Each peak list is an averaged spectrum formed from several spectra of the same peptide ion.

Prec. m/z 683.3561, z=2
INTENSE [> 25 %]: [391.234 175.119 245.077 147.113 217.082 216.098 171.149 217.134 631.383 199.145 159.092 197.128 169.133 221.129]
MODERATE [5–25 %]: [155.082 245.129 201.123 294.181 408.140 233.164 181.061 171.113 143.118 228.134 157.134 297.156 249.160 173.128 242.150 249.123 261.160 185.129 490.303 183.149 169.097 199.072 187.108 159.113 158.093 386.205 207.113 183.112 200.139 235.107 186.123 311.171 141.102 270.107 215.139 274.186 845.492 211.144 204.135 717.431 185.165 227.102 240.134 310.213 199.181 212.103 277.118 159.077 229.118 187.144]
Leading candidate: DEYLQNLVPFK
Assignment confidence: very strong
PTMs: none; Matched intensity: 26%; Order not shown by the fragments: D1-E2, N6-L7
Matched peaks:
- y1, 147.113
- a2, 217.082
- b2, 245.077
- y2, 294.181
- int. LVP, 310.213
- y3, 391.234
- b3, 408.140
- y4, 490.303
- y6, 717.431
- y7, 845.492

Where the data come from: Organism of origin: Escherichia coli. The peptide ions were fragmented by HCD.